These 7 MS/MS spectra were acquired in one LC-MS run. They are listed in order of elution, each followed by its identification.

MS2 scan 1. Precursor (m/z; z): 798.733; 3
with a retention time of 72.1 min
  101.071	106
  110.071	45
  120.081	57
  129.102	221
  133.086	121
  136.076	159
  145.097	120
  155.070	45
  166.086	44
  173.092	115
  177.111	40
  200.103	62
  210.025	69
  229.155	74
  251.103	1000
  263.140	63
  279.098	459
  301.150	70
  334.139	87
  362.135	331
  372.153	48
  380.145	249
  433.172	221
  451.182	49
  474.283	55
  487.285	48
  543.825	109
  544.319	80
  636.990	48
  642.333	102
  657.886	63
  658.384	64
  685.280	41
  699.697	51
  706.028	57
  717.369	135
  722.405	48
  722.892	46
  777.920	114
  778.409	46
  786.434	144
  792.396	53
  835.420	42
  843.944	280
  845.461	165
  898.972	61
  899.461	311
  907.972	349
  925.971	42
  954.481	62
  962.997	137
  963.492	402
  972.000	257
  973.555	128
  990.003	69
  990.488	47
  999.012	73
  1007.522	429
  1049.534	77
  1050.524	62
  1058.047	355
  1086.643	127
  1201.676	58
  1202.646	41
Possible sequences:
1. DYTAQQDQELDIKKNERLW picked at isotope +1 [99%]
Protein: Cytoplasmic protein NCK2 (NCK2, O43639); Residues: 12-30; Measured neutral mass: 2393.177 Da (M+1 peak); Stretches of unproven order: D1-Y2, N15-E16, R17-W19
Assignments: imm(Q) 101.071 | imm(Y) 136.076 | TA-28 internal 145.097 | TA internal 173.092 | AQ internal 200.103 | a(2) 251.103 | b(2) 279.098 | TAQ internal 301.150 | b(3)-18 362.135 | QQD internal 372.153 | b(3) 380.145 | b(4)-18 433.172 | b(4) 451.182 | y(3) 474.283 | y(7)^2+ 487.285 | y(8)^2+ 543.825 | y(10)^2+ 657.886 | y(10)^2+ isotope 658.384 | y(5) 717.369 | y(11)^2+ 722.405 | y(12)-17^2+ 777.920 | y(12)^2+ 786.434 | precursor-18^3+ 792.396 | y(13)-17^2+ 835.420 | y(13)^2+ 843.944 | y(6) 845.461 | y(14)-18^2+ 898.972 | y(14)-17^2+ 899.461 | y(14)^2+ 907.972 | y(15)-18^2+ 962.997 | y(15)-17^2+ 963.492 | y(15)^2+ 972.000 | y(7) 973.555 | y(16)-17^2+ 999.012 | y(16)^2+ 1007.522 | y(17)-17^2+ 1049.534 | y(17)^2+ 1058.047 | y(8) 1086.643 | y(9) 1201.676

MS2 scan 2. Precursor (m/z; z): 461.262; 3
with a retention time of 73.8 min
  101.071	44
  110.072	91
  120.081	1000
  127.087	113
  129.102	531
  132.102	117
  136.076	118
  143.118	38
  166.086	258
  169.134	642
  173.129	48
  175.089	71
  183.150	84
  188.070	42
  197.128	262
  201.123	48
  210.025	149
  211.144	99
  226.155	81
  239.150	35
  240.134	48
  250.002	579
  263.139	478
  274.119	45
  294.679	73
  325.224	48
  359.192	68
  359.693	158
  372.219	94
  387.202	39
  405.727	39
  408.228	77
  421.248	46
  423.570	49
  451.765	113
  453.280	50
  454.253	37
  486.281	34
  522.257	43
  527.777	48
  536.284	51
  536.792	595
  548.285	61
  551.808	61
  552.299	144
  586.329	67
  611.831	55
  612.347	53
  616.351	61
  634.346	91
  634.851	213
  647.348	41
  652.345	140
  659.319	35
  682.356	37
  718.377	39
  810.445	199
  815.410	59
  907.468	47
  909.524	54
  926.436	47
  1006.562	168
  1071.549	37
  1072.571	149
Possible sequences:
1. IPVKQYPKFNF picked at isotope +1 [98%]
Measured neutral mass: 1380.764 Da (M+1 peak); Stretches of unproven order: K4-Q5, P7-N10
Assignments: imm(Q) 101.071 | imm(F) 120.081 | imm(Y) 136.076 | y(1) 166.086 | a(2) 183.150 | b(2) 211.144 | PVK internal 325.224 | PVKQ internal 453.280 | y(8)-17^2+ 527.777 | y(8)^2+ 536.284 | y(10)^2+ 634.346 | y(10)^2+ isotope 634.851 | y(5) 652.345 | y(6) 815.410 | y(7)-17 926.436

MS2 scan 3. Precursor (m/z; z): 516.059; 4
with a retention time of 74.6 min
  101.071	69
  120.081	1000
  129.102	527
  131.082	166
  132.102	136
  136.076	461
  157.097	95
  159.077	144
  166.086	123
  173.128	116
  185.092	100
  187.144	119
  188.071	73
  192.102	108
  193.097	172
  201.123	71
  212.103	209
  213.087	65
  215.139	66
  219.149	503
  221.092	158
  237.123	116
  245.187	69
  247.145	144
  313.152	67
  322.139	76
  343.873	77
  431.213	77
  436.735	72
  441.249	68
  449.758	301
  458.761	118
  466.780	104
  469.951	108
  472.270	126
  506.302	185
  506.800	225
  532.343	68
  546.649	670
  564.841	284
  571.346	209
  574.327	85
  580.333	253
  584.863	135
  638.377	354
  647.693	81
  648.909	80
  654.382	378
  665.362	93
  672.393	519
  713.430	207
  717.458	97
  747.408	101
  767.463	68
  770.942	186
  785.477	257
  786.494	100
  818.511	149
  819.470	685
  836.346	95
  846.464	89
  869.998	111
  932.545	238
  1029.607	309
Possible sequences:
1. KLTLDTIFVPNTGKKSGKL picked at isotope +1 [99%]
Protein: Non-selective voltage-gated ion channel VDAC3 (VDAC3, Q9Y277); Residues: 96-114; Measured neutral mass: 2060.207 Da (M+1 peak); Stretches of unproven order: K1-D5, G13-K14, K15-K18
Assignments: imm(F) 120.081 | y(1) 132.102 | PNT internal 313.152 | y(10)^3+ 343.873 | TLDT internal 431.213 | b(8)^2+ 466.780 | y(10)-18^2+ 506.302 | y(10)-18^2+ isotope 506.800 | y(5) 532.343 | b(10)^2+ 564.841 | b(5) 571.346 | y(12)^2+ 638.377 | b(6)-18 654.382 | b(6) 672.393 | y(7) 717.458 | b(7)-18 767.463 | b(7) 785.477 | y(8) 818.511 | b(8) 932.545 | y(10) 1029.607

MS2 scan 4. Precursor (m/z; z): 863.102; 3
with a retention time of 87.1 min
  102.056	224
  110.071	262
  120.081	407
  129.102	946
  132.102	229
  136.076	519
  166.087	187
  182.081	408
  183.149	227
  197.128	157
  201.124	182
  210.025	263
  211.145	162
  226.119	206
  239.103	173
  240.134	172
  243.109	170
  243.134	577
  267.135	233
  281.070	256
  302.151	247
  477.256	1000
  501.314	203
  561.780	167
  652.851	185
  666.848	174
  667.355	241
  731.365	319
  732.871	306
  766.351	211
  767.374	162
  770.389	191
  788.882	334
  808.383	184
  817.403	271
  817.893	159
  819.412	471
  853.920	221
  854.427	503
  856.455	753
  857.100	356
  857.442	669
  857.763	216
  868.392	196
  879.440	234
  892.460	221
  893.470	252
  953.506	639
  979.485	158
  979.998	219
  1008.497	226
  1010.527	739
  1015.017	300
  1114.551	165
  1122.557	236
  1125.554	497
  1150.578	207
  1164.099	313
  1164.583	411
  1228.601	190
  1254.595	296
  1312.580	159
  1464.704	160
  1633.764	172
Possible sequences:
1. GSADNIAHLKDPLEDGPPEEAARAL picked at isotope +1 [99%]
Protein: Transmembrane and coiled-coil domains protein 2 (TMCC2, O75069); Residues: 437-461; Measured neutral mass: 2586.284 Da (M+1 peak); Stretches of unproven order: G1-I6, K10-D11, P12-L13, P18-E20, A21-A24
Assignments: imm(E) 102.056 | imm(H) 110.071 | y(1) 132.102 | PL-28 internal 183.149 | PL internal 211.145 | LE internal 243.134 | y(9)^2+ 477.256 | y(5) 501.314 | b(11)^2+ 561.780 | b(13)^2+ 666.848 | b(13)^2+ isotope 667.355 | b(14)^2+ 731.365 | y(14)^2+ 732.871 | b(8) 766.351 | b(15)^2+ 788.882 | b(16)-18^2+ 808.383 | b(16)^2+ 817.403 | y(16)^2+ 854.427 | y(8) 856.455 | precursor-17^3+ 857.100 | precursor-17^3+ isotope 857.442 | b(9) 879.440 | y(9) 953.506 | y(18)^2+ 979.485 | y(10) 1010.527 | y(19)^2+ 1015.017 | b(11) 1122.557 | y(11) 1125.554 | y(12) 1254.595 | b(16) 1633.764

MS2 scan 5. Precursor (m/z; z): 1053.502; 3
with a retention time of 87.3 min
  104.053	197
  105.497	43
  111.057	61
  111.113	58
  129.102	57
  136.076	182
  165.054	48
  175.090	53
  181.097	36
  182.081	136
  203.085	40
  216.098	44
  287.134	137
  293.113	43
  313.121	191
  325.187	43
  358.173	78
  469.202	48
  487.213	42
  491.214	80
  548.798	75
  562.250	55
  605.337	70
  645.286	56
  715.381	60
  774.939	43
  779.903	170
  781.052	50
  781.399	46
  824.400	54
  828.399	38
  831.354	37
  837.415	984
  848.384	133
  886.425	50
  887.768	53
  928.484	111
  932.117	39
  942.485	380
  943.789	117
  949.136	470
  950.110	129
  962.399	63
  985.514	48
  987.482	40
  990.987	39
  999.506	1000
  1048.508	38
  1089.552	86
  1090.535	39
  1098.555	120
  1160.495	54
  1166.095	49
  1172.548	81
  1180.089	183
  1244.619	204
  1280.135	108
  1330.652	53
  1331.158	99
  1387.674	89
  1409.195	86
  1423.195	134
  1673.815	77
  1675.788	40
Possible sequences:
1. LAQERARAAEIGYEDPINPTYEATNAMY picked at isotope +1 [99%]
Protein: Proline dehydrogenase 1, mitochondrial (PRODH, O43272); Residues: 447-474; Measured neutral mass: 3157.484 Da (M+1 peak); Stretches of unproven order: L1-E10, G12-Y13, P16-I17, P19-T20
Assignments: imm(M) 104.053 | imm(Y) 136.076 | AM-28 internal 175.090 | y(1) 182.081 | AM internal 203.085 | TN internal 216.098 | ATN internal 287.134 | YE internal 293.113 | y(2) 313.121 | PIN internal 325.187 | ATNA internal 358.173 | PTYE internal 491.214 | b(10)^2+ 548.798 | PTYEA internal 562.250 | b(11)^2+ 605.337 | b(13)^2+ 715.381 | b(14)^2+ 779.903 | b(15)^2+ 837.415 | b(17)^2+ 942.485 | y(8) 962.399 | b(18)-17^2+ 990.987 | b(18)^2+ 999.506 | b(20)-18^2+ 1089.552 | b(20)^2+ 1098.555 | y(10) 1160.495 | b(21)^2+ 1180.089 | b(22)^2+ 1244.619 | b(23)^2+ 1280.135 | b(24)^2+ 1330.652 | b(24)^2+ isotope 1331.158 | b(25)^2+ 1387.674 | b(26)^2+ 1423.195 | b(15) 1673.815

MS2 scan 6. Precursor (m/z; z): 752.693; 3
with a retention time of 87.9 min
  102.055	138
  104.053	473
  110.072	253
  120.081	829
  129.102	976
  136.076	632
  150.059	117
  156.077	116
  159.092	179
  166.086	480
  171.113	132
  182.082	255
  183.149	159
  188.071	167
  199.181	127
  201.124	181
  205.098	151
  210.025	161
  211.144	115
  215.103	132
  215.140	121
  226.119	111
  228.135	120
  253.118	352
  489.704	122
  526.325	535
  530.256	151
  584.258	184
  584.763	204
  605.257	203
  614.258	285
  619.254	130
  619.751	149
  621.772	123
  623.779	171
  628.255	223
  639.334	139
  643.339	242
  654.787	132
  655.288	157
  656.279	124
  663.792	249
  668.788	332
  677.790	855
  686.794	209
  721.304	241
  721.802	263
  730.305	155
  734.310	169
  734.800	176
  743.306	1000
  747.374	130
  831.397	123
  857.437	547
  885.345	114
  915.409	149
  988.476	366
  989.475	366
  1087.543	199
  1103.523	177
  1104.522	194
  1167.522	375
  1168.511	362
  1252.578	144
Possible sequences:
1. KSGDAAIVDMVPGKPM(ox)C(cam)VESF picked at isotope +2 [90%]
Measured neutral mass: 2255.057 Da (M+2 peak); Stretches of unproven order: K1-A6, V8-D9, P12-K14, P15-E19
Assignments: imm(E) 102.055 | imm(M) 104.053 | imm(F) 120.081 | y(1) 166.086 | y(2) 253.118 | b(6) 530.256 | y(10)^2+ 584.258 | y(10)^2+ isotope 584.763 | b(7) 643.339 | b(9) 857.437 | y(7) 885.345 | b(10) 988.476 | b(10) isotope 989.475 | b(11) 1087.543 | y(10)-64 1103.523 | y(10)-64 isotope 1104.522 | y(10) 1167.522

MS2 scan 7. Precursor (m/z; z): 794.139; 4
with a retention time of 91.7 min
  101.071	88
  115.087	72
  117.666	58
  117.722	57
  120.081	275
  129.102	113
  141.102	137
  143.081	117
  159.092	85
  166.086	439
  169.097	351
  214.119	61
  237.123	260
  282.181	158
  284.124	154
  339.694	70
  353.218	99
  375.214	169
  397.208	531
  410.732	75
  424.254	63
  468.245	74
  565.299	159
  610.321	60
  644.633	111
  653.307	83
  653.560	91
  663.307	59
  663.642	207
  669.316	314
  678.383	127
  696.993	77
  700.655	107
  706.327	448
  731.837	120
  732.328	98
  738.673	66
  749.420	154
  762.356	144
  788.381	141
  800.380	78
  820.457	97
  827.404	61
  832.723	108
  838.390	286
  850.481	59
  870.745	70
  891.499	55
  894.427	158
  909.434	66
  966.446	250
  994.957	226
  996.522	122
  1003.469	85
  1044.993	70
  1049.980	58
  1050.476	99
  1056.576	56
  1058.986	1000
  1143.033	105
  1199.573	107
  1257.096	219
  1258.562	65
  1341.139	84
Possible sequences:
1. NNDKSRDYTRPDLPSGDGQPALDPAIAAAF picked at isotope +1 [90%]
Protein: Polypyrimidine tract-binding protein 2 (PTBP2, Q9UKA9); Residues: 265-294; Measured neutral mass: 3172.527 Da (M+1 peak); Stretches of unproven order: N1-D12, P14-D17, I26-A28
Assignments: imm(Q) 101.071 | AA-28 internal 115.087 | imm(F) 120.081 | PA-28 internal 141.102 | AA internal 143.081 | y(1) 166.086 | PA internal 169.097 | AAA internal 214.119 | y(2) 237.123 | PAL internal 282.181 | DPA internal 284.124 | PAIA internal 353.218 | PALD internal 397.208 | PAIAA internal 424.254 | PALDPA internal 565.299 | b(17)^3+ 644.633 | b(18)^3+ 663.642 | b(19)^3+ 706.327 | b(12)^2+ 731.837 | b(20)^3+ 738.673 | b(21)^3+ 762.356 | b(13)^2+ 788.381 | b(23)^3+ 838.390 | b(24)^3+ 870.745 | b(25)^3+ 894.427 | b(17)^2+ 966.446 | b(18)^2+ 994.957 | b(19)-18^2+ 1049.980 | b(19)-17^2+ 1050.476 | y(11) 1056.576 | b(19)^2+ 1058.986 | b(21)^2+ 1143.033 | b(22)^2+ 1199.573 | b(23)^2+ 1257.096 | b(25)^2+ 1341.139

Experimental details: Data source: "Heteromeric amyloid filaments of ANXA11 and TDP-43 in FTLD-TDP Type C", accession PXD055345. The sample analysed here came from Homo sapiens. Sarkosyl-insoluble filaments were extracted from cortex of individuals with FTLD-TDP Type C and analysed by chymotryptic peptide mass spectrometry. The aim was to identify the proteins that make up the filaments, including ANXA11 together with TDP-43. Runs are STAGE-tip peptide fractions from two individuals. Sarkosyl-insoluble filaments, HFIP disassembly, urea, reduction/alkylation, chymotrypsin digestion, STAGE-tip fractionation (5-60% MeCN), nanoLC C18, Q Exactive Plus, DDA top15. Experimental condition: material: prefrontal cortex, sarkosyl-insoluble filament extract; clinical group: FTLD-TDP type C; extract: sarkosyl-insoluble, chymotrypsin digest; fraction: 3. The peptides come from proteins digested with chymotrypsin. Instrument and fragmentation method: Q Exactive Plus, HCD.